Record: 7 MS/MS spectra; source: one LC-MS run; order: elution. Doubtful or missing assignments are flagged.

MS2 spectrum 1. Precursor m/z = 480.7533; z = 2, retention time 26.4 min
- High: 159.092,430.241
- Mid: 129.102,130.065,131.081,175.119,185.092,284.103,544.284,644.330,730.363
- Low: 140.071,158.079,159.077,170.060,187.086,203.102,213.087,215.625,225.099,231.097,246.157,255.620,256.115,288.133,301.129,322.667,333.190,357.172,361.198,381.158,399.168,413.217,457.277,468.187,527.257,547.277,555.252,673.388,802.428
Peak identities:
- y6, 673.388
- y7, 802.428
- b2, 159.077
- y1-H2O, 129.102
- b6-H2O, 555.252
- a2, 131.081
Proposed sequence: ASEGDILQK
Confidence in the match: fairly high
Other possibilities: n/a
Mass error: -0.3 ppm; Bonds covered: 2 of 8; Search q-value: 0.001; Neutral mass: 959.492 Da
Another precursor seems to contribute: ETWNPSAR, 2+, precursor 480.73. Ions: y1 175.119, b2 231.097, y2 246.157, y3 333.190, y4 430.241, y5 544.284, y6 730.363

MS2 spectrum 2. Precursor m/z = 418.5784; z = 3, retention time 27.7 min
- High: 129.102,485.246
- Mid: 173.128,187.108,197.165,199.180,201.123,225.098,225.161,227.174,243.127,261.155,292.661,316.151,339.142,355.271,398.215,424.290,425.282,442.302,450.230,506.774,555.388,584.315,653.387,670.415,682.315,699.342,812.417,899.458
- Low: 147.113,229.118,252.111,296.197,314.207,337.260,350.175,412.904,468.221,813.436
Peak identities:
- y1, 147.113
- y2, 261.155
- y3, 398.215
- y4, 485.246
- y4++, 243.127
- y5, 584.315
- y5++, 292.661
- y6, 699.342
- y6++, 350.175
- y8, 899.458
- y8++, 450.230
- y9++, 506.774
- b3, 355.271
- b4, 442.302
- b5, 555.388
- b6, 670.415
- y1-H2O, 129.102
- y4-NH3, 468.221
- y6-NH3, 682.315
- b2-NH3, 225.161
- b3-H2O, 337.260
- b4-H2O, 424.290
- b6-NH3, 653.387
- precursor-NH3+++, 412.904
- internal LS-CO, 173.128
- internal VS, 187.108
- internal LL-CO, 199.180
- internal LS, 201.123
- internal SH, 225.098
- internal LL, 227.174
- internal LD, 229.118
- internal HN, 252.111
- internal LLS-H2O, 296.197
- internal LLS, 314.207
- internal SLD, 316.151
- internal SHN, 339.142
Proposed sequence: KLLSLDVSHNK
Confidence in the match: high
Other possibilities: n/a
Mass error: -0.5 ppm; Bonds covered: 9 of 10; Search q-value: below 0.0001; Neutral mass: 1252.713 Da

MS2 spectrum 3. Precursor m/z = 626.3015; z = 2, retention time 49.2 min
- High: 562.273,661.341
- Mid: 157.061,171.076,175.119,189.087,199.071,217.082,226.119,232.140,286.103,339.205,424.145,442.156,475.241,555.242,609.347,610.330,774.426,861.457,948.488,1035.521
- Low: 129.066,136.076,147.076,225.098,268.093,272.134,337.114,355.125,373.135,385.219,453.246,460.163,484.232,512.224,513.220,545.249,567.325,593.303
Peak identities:
- y1, 175.119
- y2, 232.140
- y4, 475.241
- y5, 562.273
- y6, 661.341
- y7, 774.426
- y8, 861.457
- y9, 948.488
- y10, 1035.521
- b2, 217.082
- y5-NH3, 545.249
- b2-H2O, 199.071
- b3-H2O, 286.103
- b4-H2O, 373.135
- b5-H2O, 460.163
- a2, 189.087
Proposed sequence: ESSSSLVSGWGR
Confidence in the match: high
Other possibilities: n/a
Mass error: -0.5 ppm; Bonds covered: 9 of 11; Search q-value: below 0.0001; Neutral mass: 1250.588 Da

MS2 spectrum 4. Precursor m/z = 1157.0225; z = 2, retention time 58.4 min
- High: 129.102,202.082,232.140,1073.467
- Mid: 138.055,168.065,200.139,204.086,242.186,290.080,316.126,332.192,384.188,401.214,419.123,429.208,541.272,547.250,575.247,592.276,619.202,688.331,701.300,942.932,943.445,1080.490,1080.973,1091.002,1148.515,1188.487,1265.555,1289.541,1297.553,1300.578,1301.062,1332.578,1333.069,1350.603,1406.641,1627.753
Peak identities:
- y3, 332.192
- b5, 619.202
- b19++, 1091.002
- precursor-NH3++, 1148.515
Proposed sequence: AEC(cam)EEYC(cam)GVVKDDAELLKAN
Confidence in the match: low
Other possibilities: n/a
Neutral mass: 2312.030 Da
Another precursor seems to contribute: SNNLYLVANM(ox)GDM(ox)QPC(cam)PLKTDPTSSC(cam)PPDGR, 3+, precursor 1156.51. Ions: b2 202.082, y2 232.140, b3 316.126, b4 429.208, y5 541.272, b5 592.276, y6 701.300, y10 1073.467, y12 1289.541

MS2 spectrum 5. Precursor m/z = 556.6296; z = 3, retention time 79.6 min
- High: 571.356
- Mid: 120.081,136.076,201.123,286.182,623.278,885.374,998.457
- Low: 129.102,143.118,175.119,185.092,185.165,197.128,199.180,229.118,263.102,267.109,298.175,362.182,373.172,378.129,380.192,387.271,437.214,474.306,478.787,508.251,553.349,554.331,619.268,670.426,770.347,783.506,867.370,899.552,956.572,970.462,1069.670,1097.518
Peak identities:
- y1, 175.119
- y3, 387.271
- y4, 474.306
- y5, 571.356
- y5++, 286.182
- y6, 670.426
- y7, 783.506
- b2, 267.109
- b3, 380.192
- b4, 437.214
- b5, 508.251
- b6, 623.278
- b7, 770.347
- b8, 885.374
- b9, 998.457
- b10, 1097.518
- y5-H2O, 553.349
- y5-NH3, 554.331
- b3-H2O, 362.182
- b8-H2O, 867.370
- a9, 970.462
- internal PS, 185.092
- internal VP, 197.128
- internal SL, 201.123
- internal DL, 229.118
- internal DF, 263.102
- internal PSL, 298.175
- internal DFD, 378.129
- immonium F, 120.081
Proposed sequence: HELGADFDLVPSLVR
Confidence in the match: high
Other possibilities: n/a
Mass error: -0.5 ppm; Bonds covered: 12 of 14; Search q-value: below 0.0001; Neutral mass: 1666.867 Da

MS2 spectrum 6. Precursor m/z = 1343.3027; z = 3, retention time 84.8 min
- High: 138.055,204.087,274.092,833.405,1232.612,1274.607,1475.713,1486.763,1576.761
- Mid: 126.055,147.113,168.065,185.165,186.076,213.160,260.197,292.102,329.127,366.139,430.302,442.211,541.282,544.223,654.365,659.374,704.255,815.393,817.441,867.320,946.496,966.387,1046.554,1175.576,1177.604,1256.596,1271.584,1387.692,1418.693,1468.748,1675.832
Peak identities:
- y1, 147.113
- y2, 260.197
- y4, 430.302
- y7, 659.374
- y9, 817.441
- y11, 1046.554
- y13, 1232.612
- y14, 1418.693
- y15, 1475.713
- y16, 1576.761
- y17, 1675.832
- y24++, 1271.584
- b2, 213.160
- b5, 541.282
- b6, 654.365
- b12, 1387.692
- b13, 1486.763
- b13-H2O, 1468.748
- a2, 185.165
- internal PAC(cam), 329.127
- internal LPAC(cam), 442.211
- internal PSETE, 544.223
- internal PSETEC(cam), 704.255
Proposed sequence: VLPAC(cam)LPEKDYTVPSETEC(cam)YVTGWGETQGTGGDGLLK
Confidence in the match: fairly high
Other possibilities: n/a
Mass error: -0.1 ppm; Bonds covered: 16 of 36; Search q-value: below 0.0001; Neutral mass: 4026.886 Da

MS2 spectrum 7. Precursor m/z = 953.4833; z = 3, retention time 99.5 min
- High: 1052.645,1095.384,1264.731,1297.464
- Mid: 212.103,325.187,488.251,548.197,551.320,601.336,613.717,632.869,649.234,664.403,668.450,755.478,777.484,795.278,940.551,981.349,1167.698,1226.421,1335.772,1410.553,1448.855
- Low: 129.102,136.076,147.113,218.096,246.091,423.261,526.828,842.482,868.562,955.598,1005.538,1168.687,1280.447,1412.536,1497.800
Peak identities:
- y6, 668.450
- y7, 755.478
- y8, 868.562
- y9, 955.598
- y10, 1052.645
- y10++, 526.828
- y14, 1497.800
- b2, 246.091
- a2, 218.096
Proposed sequence: NMDSFIQAVQQVEDSNPSLSPLALVR
Confidence in the match: fairly high
Other possibilities: n/a
Mass error: +0.0 ppm; Bonds covered: 7 of 25; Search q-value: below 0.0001; Neutral mass: 2857.428 Da

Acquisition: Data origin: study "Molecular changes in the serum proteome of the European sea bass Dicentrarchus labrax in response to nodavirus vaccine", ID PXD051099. Species: Dicentrarchus labrax. Conditions of this sample: material: blood serum. Digestion of the proteins employed trypsin. The mass spectrometer used for acquisition was Orbitrap Exploris 480.